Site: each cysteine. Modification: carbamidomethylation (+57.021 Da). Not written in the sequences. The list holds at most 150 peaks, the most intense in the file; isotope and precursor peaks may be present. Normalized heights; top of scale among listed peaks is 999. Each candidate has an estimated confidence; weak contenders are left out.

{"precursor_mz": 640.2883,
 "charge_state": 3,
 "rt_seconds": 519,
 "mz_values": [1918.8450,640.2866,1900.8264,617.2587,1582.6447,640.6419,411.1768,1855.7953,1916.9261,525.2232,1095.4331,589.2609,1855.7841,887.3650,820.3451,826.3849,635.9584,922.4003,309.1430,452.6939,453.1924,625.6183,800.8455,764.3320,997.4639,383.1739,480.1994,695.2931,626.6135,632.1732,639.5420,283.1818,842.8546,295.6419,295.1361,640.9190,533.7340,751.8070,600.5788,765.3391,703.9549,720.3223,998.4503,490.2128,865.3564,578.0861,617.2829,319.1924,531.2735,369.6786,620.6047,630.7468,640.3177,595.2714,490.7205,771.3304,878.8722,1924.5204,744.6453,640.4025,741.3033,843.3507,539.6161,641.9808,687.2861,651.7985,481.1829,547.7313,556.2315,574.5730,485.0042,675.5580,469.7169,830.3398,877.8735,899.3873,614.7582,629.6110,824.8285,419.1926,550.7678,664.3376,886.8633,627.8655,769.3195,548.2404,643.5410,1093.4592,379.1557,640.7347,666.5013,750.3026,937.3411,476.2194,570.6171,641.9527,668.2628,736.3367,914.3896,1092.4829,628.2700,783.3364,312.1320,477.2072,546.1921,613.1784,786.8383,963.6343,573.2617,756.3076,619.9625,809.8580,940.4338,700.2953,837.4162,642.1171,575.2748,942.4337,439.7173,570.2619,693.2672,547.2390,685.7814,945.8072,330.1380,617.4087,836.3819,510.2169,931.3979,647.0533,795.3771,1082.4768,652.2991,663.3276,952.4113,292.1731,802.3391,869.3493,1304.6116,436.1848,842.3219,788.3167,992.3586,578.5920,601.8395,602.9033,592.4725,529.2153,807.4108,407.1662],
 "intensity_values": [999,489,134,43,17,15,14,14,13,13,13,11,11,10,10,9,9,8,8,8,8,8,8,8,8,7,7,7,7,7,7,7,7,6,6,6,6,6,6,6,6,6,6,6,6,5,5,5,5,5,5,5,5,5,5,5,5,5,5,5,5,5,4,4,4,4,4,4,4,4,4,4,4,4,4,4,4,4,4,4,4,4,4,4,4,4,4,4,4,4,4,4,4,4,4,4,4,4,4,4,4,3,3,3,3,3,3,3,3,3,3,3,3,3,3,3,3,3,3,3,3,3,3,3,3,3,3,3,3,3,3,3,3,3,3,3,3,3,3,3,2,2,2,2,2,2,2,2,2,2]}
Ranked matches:
  RYCHFGTGNYNETTAK	low, 60%
Peak annotations:
292.1731: a(2)
319.1924: y(3)
411.1768: b(6)++
452.6939: b(7)-H2O++
453.1924: b(7)-H2O++ isotope
480.1994: b(3)
490.2128: b(8)++
490.7205: y(9)-NH3++
531.2735: y(5)-H2O
547.2390: b(9)++
617.2587: b(4)
640.2866: precursor+++
651.7985: y(12)++
652.2991: y(12)++ isotope
663.3276: y(6)
685.7814: b(11)++
720.3223: y(13)++
736.3367: a(5)
741.3033: b(12)-H2O++
750.3026: b(12)++
764.3320: b(5)
765.3391: b(5) isotope
800.8455: b(13)++
826.3849: y(7)
842.8546: b(14)-NH3++
843.3507: b(14)-NH3++ isotope
877.8735: b(15)-H2O++
886.8633: b(15)++
922.4003: b(7)
940.4338: y(8)
997.4639: y(9)
1093.4592: b(9)
1582.6447: b(13)-H2O
1918.8450: precursor

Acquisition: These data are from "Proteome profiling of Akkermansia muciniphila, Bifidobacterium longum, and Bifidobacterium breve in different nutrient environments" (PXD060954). Biological source: Akkermansia muciniphila ATCC BAA-835. Recorded for this sample: strain: ATCC BAA-835; treatment: monoculture; medium: BHI base medium; material: cell pellet; time: 24 h. Digestion protease: trypsin. What were the spectra measured on? timsTOF Pro.